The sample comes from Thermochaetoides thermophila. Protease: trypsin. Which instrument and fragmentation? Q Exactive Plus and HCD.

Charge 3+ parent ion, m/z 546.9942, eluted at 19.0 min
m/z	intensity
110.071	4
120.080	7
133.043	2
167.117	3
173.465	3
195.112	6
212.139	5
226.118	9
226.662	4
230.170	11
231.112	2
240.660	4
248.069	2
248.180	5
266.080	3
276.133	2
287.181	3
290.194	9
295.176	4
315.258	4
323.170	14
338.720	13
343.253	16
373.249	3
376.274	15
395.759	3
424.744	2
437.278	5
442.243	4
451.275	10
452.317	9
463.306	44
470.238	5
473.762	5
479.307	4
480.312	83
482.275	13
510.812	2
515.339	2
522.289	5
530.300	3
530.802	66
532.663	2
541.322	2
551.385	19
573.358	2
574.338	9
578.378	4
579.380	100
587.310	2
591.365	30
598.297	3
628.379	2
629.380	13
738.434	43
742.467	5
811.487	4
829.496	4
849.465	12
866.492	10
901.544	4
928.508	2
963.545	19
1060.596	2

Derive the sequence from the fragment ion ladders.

Precursor m/z 546.9942 at 3+ works out to 1637.961 Da neutral mass.

y ladder, read from the C-terminal end, beginning with water plus a proton (19.018):
y1 376.274: +357.256 = K(+229.16)
y2 463.306: +87.032 = S
y3 591.365: +128.059 = Q
y4 738.434: +147.069 = F
y5 866.492: +128.058 = Q
y6 963.545: +97.053 = P
y7 1060.596: +97.051 = P
The gap from the last y ion to the whole peptide (MH+) is 578.37, which corresponds to a gap, left open

Reading the b ions from the N-terminus, with a proton (1.007) as the start:
b1 343.253: +342.246 = L/I with the terminal +229.16
b2 480.312: +137.059 = H
b3 579.380: +99.068 = V
b(n) 901.544: +322.164 = a gap, left open

(tmt)-LHVPPQFQSK(tmt) matches; calculated mass 1637.966 Da. Telling L from I takes more than these masses.

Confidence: 99%
Fragment assignments: b3 = 579.38, b2 = 480.31, y7^2 = 530.80, y2 = 463.31, y4 = 738.43, y3 = 591.37, a3 = 551.39, y6 = 963.55, b1 = 343.25, y1 = 376.27, internal-PPQ = 323.17, b4^2 = 338.72, y6^2 = 482.28, y5-NH3 = 849.47, whole tag = 230.17, y5 = 866.49, b6^2 = 451.28, a2 = 452.32, y3-NH3 = 574.34, b3^2 = 290.19, internal-PQ = 226.12, immonium F = 120.08, internal-PP = 195.11, y7-NH3^2 = 522.29, y6-NH3^2 = 473.76, internal-PPQF = 470.24, a1 = 315.26, b2^2 = 240.66, b6 = 901.54, immonium H = 110.07, internal-PP-CO = 167.12, internal-PPQFQ = 598.30, y3-H2O^2 = 287.18, internal-QF = 276.13, y7 = 1060.60, y5-H2O^2 = 424.74, y3-H2O = 573.36, p-NH3^3 = 541.32